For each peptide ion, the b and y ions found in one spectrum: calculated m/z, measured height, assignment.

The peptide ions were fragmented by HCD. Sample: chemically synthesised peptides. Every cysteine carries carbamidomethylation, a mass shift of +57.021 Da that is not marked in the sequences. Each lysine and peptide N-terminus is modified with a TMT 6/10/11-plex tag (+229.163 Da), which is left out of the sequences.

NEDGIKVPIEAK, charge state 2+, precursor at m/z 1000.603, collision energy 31
mz 376.276 intensity 45 = y1
mz 447.313 intensity 39 = y2
mz 576.355 intensity 16 = y3
mz 588.283 intensity 60 = b3
mz 607.861 intensity 12 = b7++
mz 621.913 intensity 7 = y7++
mz 689.440 intensity 7 = y4
mz 706.966 intensity 100 = y9++
mz 712.929 intensity 8 = b9++
mz 758.388 intensity 8 = b5
mz 764.479 intensity 10 = y10++
mz 777.451 intensity 11 = b10++
mz 786.492 intensity 90 = y5
mz 885.561 intensity 19 = y6
mz 1115.646 intensity 39 = b6
mz 1214.714 intensity 57 = b7
mz 1242.819 intensity 8 = y7
mz 1412.924 intensity 38 = y9
mz 1424.851 intensity 11 = b9
mz 1553.894 intensity 15 = b10

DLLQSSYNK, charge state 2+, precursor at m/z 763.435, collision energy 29
mz 345.197 intensity 75 = b1
mz 376.276 intensity 38 = y1
mz 458.281 intensity 71 = b2
mz 490.319 intensity 32 = y2
mz 571.365 intensity 100 = b3
mz 653.382 intensity 28 = y3
mz 699.424 intensity 79 = b4
mz 740.414 intensity 46 = y4
mz 786.456 intensity 33 = b5
mz 827.446 intensity 89 = y5
mz 873.488 intensity 19 = b6
mz 955.505 intensity 68 = y6
mz 1036.551 intensity 16 = b7
mz 1068.589 intensity 39 = y7
mz 1150.594 intensity 18 = b8
mz 1181.673 intensity 41 = y8

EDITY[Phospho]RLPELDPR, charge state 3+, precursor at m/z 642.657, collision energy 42
mz 175.119 intensity 32 = y1
mz 272.172 intensity 100 = y2
mz 359.213 intensity 4 = b1
mz 474.240 intensity 12 = b2
mz 544.255 intensity 7 = b6++
mz 587.324 intensity 4 = b3
mz 600.797 intensity 1 = b7++
mz 688.371 intensity 4 = b4
mz 713.844 intensity 5 = b9++
mz 770.387 intensity 3 = b10++
mz 827.900 intensity 10 = b11++

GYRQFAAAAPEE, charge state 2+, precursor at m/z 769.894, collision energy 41
mz 148.060 intensity 9 = y1
mz 277.103 intensity 22 = y2
mz 287.192 intensity 18 = b1
mz 374.156 intensity 85 = y3
mz 445.193 intensity 8 = y4
mz 450.255 intensity 14 = b2
mz 476.764 intensity 50 = b6++
mz 512.282 intensity 100 = b7++
mz 547.801 intensity 89 = b8++
mz 583.319 intensity 20 = b9++
mz 606.356 intensity 21 = b3
mz 696.367 intensity 9 = b11++
mz 881.483 intensity 7 = b5
mz 952.520 intensity 14 = b6
mz 1023.557 intensity 29 = b7
mz 1094.594 intensity 31 = b8
mz 1165.632 intensity 12 = b9